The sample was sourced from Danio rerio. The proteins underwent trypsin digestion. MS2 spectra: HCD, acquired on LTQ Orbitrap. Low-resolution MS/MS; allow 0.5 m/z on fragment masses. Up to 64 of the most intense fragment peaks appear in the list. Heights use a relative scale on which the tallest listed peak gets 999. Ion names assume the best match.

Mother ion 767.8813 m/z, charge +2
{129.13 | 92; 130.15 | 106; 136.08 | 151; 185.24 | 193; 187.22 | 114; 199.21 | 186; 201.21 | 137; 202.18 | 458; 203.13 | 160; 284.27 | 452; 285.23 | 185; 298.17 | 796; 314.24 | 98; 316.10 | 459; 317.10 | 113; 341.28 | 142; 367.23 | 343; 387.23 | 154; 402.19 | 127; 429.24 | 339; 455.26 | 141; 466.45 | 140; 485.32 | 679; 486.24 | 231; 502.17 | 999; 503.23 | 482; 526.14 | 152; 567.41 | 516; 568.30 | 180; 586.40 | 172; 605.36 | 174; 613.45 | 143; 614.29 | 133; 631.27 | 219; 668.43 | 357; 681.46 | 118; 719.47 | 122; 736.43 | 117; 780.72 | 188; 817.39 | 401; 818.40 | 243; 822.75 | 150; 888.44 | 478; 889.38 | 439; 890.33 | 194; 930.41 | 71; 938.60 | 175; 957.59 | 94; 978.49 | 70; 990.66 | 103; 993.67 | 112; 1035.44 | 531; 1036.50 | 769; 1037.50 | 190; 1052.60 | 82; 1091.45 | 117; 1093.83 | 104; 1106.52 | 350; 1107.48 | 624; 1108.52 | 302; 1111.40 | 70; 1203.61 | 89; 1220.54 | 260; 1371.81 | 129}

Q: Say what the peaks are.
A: 502.17 [y5], 298.17 [b3-H2O], 1035.44 [y9], 888.44 [y8], 316.10 [b3], 817.39 [y7], 1106.52 [y10], 429.24 [b4], 818.40 [y7 M+1], 631.27 [y6], 387.23 [y4-H2O], 130.15 [y1-NH3], 129.13 [y1-H2O]

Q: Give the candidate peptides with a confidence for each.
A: DSIIAFAWEPNGSK
Posterior probability: 99%

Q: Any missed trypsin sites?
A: None were missed.

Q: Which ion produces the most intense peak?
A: The peak at m/z 502.17 belongs to y5, i.e. the last 5 residues (PNGSK), charge 1+.